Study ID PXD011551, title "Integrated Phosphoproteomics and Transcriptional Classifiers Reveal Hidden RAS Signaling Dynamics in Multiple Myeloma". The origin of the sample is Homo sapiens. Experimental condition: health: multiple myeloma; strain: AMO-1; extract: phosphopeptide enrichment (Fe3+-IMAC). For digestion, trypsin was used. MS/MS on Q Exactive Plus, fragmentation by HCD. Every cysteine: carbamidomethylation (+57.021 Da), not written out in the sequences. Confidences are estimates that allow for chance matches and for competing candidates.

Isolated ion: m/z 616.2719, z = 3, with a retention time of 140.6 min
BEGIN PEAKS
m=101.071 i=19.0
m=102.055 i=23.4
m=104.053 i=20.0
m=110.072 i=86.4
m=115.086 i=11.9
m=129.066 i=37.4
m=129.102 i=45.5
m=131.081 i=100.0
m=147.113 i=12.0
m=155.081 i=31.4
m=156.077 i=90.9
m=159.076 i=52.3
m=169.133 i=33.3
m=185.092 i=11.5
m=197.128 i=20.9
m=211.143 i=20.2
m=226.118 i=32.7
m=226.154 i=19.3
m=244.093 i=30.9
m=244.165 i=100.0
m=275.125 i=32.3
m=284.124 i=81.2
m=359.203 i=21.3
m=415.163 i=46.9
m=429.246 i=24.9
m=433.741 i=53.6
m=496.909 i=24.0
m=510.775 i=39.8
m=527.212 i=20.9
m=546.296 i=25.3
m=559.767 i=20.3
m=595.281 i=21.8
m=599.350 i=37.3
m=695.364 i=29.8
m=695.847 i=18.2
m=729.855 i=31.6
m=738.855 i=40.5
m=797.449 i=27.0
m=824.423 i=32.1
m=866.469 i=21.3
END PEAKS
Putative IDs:
- AGDPGEMPQS[Phospho]PTGLGQPK: 99%
Modifications: phosphorylation on S10
Formula: C74H120N21O30PS
Calculated mass: 1845.7968 Da
Precursor error: -1.6 ppm
Explained intensity: 46%
Backbone bonds with an ion: 9 of 17
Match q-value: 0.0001
Protein: Bromodomain adjacent to zinc finger domain protein 2A (BAZ2A, Q9UIF9)
Precursor neutral mass: 1845.794 Da
Order not shown by the fragments: A1-G2, P4-E6, P8-S10, P11-T12, G13-L14, G15-Q16
Peak identities: [(244.17, "y2"), (284.12, "PGE internal"), (433.74, "y9-98^2"), (415.16, "PGEM internal"), (129.10, "y1-18"), (129.07, "b2"), (599.35, "y6"), (244.09, "b3"), (797.45, "y8"), (546.30, "y11-98^2"), (429.25, "y4"), (102.06, "imm E"), (595.28, "y11^2"), (866.47, "y9-98"), (527.21, "b6"), (104.05, "imm M"), (226.15, "y2-18"), (101.07, "a2"), (147.11, "y1")]